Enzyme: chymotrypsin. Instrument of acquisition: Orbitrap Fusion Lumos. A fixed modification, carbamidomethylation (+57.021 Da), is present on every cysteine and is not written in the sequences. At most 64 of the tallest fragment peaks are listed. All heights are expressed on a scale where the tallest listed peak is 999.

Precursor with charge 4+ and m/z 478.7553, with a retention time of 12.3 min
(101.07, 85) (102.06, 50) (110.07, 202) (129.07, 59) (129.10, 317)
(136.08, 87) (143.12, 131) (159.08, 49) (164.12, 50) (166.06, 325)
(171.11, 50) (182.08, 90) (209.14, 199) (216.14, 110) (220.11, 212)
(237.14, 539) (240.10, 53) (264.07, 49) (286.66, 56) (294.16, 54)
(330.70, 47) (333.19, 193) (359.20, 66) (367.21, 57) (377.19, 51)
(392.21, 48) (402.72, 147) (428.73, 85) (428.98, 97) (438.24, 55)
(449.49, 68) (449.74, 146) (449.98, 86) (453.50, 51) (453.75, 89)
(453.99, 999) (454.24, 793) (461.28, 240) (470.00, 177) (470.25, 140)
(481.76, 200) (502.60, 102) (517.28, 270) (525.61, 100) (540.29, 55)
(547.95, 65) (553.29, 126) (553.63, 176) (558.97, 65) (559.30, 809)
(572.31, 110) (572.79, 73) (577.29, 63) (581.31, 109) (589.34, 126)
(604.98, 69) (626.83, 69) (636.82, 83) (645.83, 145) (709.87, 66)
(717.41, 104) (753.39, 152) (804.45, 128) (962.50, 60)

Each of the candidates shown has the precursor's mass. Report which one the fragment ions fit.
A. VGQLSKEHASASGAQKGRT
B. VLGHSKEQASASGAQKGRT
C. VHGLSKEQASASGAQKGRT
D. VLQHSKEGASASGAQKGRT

The peptide is VHGLSKEQASASGAQKGRT (C).

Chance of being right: 0.99
Interpreted peaks: [(101.07, "imm(Q)"), (102.06, "y1-H2O"), (110.07, "imm(H)"), (129.07, "int GA"), (143.12, "int GL-CO"), (159.08, "int AS"), (171.11, "int GL"), (209.14, "a2"), (216.14, "int SK"), (237.14, "b2"), (286.66, "y5-NH3++"), (294.16, "b3"), (330.70, "y6++"), (333.19, "y3"), (359.20, "y7++"), (367.21, "b7-H2O++"), (402.72, "y8++"), (438.24, "y9++"), (453.99, "y18++++"), (454.24, "y18++++ M+1"), (461.28, "y4"), (481.76, "y10++"), (502.60, "y15+++"), (517.28, "y11++"), (540.29, "y16+++"), (559.30, "y17+++"), (572.79, "y12-NH3++"), (581.31, "y12++"), (589.34, "y5"), (604.98, "y18+++"), (626.83, "b13++"), (636.82, "y13-H2O++"), (645.83, "y13++"), (709.87, "y14++"), (717.41, "y7"), (753.39, "y15++"), (962.50, "y10")]